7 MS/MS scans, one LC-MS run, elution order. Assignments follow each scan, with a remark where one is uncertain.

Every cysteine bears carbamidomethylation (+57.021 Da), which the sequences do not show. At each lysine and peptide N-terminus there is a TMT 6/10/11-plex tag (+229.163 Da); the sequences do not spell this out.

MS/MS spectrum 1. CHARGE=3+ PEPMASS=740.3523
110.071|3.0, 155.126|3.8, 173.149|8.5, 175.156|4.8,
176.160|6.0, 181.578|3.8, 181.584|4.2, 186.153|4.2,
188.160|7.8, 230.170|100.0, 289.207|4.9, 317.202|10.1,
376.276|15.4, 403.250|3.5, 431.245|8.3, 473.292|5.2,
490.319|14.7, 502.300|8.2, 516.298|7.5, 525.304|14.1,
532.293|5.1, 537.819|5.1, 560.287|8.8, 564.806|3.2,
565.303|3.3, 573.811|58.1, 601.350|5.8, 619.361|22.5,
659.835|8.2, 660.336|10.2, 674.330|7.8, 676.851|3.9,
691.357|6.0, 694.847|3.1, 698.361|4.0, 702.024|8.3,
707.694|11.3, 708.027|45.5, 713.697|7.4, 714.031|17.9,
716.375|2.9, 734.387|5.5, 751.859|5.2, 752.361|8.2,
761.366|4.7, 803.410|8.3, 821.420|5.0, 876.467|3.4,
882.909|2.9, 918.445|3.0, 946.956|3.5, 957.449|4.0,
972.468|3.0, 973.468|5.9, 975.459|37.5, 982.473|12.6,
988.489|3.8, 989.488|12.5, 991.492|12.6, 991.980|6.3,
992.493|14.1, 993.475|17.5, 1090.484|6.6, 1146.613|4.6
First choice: unassigned

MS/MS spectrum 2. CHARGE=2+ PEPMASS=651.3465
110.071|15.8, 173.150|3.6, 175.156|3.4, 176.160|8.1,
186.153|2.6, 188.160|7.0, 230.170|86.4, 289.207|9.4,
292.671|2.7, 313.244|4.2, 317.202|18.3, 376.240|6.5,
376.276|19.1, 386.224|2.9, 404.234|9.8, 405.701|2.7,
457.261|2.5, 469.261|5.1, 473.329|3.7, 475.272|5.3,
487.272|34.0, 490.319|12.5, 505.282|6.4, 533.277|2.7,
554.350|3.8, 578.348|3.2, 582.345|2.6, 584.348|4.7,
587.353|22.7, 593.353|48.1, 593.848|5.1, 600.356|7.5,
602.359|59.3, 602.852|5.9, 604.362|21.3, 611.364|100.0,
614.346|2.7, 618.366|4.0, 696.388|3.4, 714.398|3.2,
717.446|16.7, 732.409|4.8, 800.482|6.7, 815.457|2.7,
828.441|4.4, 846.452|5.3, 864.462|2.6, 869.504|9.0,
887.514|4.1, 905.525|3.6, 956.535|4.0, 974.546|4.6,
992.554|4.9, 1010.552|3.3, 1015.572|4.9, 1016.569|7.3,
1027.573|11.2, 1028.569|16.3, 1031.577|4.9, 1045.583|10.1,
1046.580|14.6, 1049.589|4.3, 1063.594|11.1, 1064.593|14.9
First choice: SST[+79.9663]INNK (confidence 0.95)
Peak labels: cleaved tag = 230.17, a1+ = 289.21, b1+ = 317.20, a2+ = 376.24, y1+ = 376.28, b2-H2O+ = 386.22, b2+ = 404.23, b3-H3PO4+ = 487.27, y2+ = 490.32, b4-H3PO4+ = 600.36, precursor-H3PO4++ = 602.36, y3+ = 604.36, b5-H3PO4+ = 714.40, y4+ = 717.45, y5-H3PO4+ = 800.48, b6-H3PO4+ = 828.44, y6-H3PO4+ = 887.51

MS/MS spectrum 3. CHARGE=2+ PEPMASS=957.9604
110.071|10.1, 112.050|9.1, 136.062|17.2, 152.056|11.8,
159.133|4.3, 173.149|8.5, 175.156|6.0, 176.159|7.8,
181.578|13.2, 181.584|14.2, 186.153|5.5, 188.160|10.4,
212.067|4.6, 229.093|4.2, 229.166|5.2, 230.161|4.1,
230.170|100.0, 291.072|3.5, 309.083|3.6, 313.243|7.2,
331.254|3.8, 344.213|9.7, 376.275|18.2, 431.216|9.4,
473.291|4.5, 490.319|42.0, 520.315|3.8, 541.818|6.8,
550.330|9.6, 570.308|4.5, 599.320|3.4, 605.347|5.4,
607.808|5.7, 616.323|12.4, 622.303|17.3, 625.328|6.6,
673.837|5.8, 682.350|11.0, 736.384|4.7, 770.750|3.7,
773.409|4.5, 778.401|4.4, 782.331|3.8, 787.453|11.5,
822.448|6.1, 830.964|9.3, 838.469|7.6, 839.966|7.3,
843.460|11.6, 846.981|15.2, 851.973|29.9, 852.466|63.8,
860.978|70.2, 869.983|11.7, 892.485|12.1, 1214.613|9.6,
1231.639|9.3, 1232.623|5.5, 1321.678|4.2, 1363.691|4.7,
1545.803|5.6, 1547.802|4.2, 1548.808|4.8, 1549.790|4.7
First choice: unknown

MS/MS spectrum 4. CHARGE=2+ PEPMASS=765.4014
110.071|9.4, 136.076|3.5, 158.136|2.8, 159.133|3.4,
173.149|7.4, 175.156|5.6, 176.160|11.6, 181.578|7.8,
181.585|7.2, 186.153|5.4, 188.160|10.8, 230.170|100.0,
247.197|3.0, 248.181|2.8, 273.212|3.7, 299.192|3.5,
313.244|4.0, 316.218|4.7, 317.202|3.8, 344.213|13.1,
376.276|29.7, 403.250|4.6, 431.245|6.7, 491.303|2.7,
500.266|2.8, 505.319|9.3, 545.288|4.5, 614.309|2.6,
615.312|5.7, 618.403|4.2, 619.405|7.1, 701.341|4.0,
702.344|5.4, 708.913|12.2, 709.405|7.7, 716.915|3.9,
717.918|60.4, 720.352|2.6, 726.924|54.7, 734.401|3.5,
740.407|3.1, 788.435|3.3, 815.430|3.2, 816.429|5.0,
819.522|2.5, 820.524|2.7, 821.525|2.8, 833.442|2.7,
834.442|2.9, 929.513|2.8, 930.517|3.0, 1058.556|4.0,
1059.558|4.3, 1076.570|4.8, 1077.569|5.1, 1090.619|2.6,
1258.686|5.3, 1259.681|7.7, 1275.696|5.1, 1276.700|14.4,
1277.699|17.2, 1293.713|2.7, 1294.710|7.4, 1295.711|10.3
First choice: NSNS[+79.9663]SILEK (confidence 0.55); or NSNSS[+79.9663]ILEK (confidence 0.35)
Peak labels for the first candidate: cleaved tag = 230.17, a1+ = 316.22, b1+ = 344.21, y1+ = 376.28, a2+ = 403.25, b2+ = 431.25, y2+ = 505.32, b3+ = 545.29, b4-H3PO4+ = 614.31, y3+ = 618.40, b5-H3PO4+ = 701.34

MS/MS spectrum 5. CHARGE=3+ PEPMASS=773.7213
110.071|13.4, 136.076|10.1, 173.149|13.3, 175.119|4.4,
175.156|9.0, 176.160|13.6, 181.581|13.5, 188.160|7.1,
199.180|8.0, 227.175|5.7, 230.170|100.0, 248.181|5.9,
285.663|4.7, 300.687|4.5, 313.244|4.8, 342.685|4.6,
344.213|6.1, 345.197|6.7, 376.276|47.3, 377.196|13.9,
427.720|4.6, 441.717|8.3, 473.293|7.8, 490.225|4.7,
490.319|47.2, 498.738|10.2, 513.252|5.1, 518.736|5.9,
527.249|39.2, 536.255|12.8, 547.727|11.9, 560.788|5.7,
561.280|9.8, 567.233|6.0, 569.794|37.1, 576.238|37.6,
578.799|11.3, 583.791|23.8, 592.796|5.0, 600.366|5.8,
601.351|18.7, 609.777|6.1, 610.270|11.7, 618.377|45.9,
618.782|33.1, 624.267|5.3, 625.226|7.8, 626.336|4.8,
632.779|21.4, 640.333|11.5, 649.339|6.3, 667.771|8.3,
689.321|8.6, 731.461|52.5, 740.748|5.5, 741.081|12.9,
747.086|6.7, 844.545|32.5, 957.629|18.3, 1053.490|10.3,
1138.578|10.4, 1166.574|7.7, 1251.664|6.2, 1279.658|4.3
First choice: S[+79.9663]RDNS[+79.9663]ENGIIILQNK (confidence 0.99)
Peak labels: cleaved tag = 230.17, b3-H3PO4++ = 285.66, b4-H3PO4++ = 342.69, y1+ = 376.28, y2-NH3+ = 473.29, y2+ = 490.32, b7-H3PO4++ = 547.73, b8-H3PO4++ = 576.24, y3-H2O+ = 600.37, y3-NH3+ = 601.35, y3+ = 618.38, b8++ = 625.23, b9-H3PO4++ = 632.78, b10-H3PO4++ = 689.32, y4+ = 731.46, y5+ = 844.55, y6+ = 957.63

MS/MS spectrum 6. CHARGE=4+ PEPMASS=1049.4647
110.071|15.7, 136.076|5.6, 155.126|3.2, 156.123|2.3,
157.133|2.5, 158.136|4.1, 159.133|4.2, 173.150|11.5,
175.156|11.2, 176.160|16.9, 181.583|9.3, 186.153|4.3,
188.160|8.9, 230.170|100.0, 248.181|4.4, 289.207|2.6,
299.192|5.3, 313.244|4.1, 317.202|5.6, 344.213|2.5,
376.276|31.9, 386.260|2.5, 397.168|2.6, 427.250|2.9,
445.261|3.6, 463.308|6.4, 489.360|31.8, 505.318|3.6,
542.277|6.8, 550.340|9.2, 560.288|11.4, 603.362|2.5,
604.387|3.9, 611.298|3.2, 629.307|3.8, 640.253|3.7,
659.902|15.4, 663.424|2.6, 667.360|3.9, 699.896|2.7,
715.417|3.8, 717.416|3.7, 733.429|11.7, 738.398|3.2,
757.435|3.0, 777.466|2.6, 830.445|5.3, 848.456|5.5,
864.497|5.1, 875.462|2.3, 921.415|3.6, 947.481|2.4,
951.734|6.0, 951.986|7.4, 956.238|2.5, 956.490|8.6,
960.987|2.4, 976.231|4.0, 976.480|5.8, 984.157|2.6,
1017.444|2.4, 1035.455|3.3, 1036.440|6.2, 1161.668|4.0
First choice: unassigned

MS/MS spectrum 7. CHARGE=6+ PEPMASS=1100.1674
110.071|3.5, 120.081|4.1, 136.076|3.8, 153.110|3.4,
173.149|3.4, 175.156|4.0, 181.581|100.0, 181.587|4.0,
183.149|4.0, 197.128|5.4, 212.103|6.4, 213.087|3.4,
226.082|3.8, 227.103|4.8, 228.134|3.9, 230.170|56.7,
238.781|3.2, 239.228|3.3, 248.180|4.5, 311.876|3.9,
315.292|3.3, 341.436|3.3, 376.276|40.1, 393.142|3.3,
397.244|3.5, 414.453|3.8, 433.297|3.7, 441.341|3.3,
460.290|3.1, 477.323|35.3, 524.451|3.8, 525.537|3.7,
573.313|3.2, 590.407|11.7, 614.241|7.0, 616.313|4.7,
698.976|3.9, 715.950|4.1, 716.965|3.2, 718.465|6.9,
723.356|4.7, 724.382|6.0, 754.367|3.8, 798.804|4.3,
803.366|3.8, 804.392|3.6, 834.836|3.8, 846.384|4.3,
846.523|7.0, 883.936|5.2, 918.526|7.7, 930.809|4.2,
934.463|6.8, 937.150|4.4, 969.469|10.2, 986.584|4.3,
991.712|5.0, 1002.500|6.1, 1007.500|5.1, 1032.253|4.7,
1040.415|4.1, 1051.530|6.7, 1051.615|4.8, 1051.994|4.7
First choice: none found

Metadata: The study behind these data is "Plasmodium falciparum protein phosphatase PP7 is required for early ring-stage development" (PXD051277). The origin of the sample is Plasmodium falciparum 3D7. Conditions of this sample: strain: 3D7 DiCre PP7-HA:loxP; material: schizonts (saponin-lysed parasite pellet); medium: RPMI 1640 with Albumax II in human erythrocytes; extract: SMOAC phosphopeptide enrichment, basic reversed-phase fractionation; tmt channels: vehicle (DMSO) vs rapamycin-induced PP7 disruption, 5 each; fraction: fraction 4. The digestion used trypsin. Fragmentation was carried out by HCD, with Orbitrap Eclipse as the instrument.